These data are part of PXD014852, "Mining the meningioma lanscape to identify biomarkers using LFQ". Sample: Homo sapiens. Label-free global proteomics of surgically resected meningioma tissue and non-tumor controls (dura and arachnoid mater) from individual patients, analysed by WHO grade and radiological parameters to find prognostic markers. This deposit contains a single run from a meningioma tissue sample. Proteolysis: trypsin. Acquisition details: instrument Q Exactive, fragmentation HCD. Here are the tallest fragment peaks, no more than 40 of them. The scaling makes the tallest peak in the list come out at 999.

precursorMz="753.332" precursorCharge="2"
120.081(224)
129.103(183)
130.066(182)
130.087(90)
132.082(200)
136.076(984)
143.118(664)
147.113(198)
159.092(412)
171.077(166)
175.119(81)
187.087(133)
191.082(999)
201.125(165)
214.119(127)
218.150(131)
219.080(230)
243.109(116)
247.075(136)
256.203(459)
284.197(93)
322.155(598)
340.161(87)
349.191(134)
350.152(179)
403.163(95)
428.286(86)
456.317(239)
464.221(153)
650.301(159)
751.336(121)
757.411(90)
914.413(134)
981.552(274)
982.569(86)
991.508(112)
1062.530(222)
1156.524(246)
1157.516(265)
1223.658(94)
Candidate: YWGGQYTWDMAK - 99%
Matched intensity: 44% | Bonds covered: 8 of 11 | Source protein: Fibrinogen beta chain (FGB, P02675) | Residues: 447-458 | Protein's organism: Homo sapiens
Ions assigned: y(1) +K = 147.113; y(2) +A = 218.150; y(3) +M = 349.191; y(4) +D = 464.221; y(5) +W = 650.301; y(6) +T = 751.336; y(7) +Y = 914.413; y(10) +GGQ = 1156.524; b(2) +YW = 350.152; y(1)-18 = 129.103; y(1)-17 = 130.087; y(2)-17 = 201.125; a(2) = 322.155; GGQ internal = 243.109; TWD internal = 403.163; imm. Y = 136.076; imm. W = 159.092